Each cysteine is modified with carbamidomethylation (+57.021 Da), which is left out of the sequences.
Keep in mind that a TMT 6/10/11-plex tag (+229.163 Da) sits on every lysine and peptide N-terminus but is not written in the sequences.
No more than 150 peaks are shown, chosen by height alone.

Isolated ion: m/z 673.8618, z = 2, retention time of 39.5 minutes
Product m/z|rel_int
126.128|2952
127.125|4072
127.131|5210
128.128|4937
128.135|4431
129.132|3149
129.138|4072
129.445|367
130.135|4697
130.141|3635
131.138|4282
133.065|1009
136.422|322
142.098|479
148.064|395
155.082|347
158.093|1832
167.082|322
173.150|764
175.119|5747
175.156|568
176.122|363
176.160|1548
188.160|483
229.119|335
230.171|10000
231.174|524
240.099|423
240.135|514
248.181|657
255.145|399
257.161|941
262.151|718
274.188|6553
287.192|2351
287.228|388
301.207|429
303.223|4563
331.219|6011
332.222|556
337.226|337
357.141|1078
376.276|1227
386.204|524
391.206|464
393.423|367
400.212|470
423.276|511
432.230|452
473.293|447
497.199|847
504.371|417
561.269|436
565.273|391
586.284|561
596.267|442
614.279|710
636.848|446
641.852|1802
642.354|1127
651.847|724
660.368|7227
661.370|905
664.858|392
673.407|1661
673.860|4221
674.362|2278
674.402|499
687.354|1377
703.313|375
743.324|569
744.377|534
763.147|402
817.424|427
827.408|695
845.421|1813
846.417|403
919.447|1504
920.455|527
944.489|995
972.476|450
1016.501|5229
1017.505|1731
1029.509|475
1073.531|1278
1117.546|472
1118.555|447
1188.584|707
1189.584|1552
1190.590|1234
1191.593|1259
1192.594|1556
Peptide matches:
#1 TPGSDGTVEVR (confident)
Modifications: only the fixed ones | Molecular formula: C53[13C]4H96N15[15N]O21 | Precursor mass error: +3.7 ppm | Intensity explained: 75% | Bonds covered: 8 of 10 | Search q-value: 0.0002 | Observed mass: 1345.709 Da
Ion assignments:
mz,ion
175.119,y_1
274.188,y_2
660.368,y_6
919.447,y_9
1016.501,y_10
331.219,b_1
687.354,b_5
744.377,b_6
845.421,b_7
944.489,b_8
1073.531,b_9
158.093,y_1-NH3
257.161,y_2-NH3
386.204,y_3-NH3
827.408,b_7-H2O
303.223,a_1
817.424,a_7
664.858,precursor-H2O^2+
673.860,precursor^2+
155.082,PG internal
229.119,VE internal
357.141,PGSD internal
230.171,whole tag
126.128,reporter
127.125,reporter
127.131,reporter
128.128,reporter
128.135,reporter
129.132,reporter
129.138,reporter
130.135,reporter
130.141,reporter
131.138,reporter
176.122,y_1 iso1
231.174,whole tag iso1
332.222,b_1 iso1
661.370,y_6 iso1
674.362,precursor^2+ iso1
920.455,y_9 iso1
1017.505,y_10 iso1

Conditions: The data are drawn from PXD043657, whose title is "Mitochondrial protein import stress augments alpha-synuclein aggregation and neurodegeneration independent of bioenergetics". This sample is of Mus musculus origin. Sample conditions: material: spinal cord, Triton X-100 insoluble fraction; extract: 0.5% Triton X-100 insoluble fraction. Protein digestion was performed with trypsin. Instrument: Orbitrap Fusion Lumos.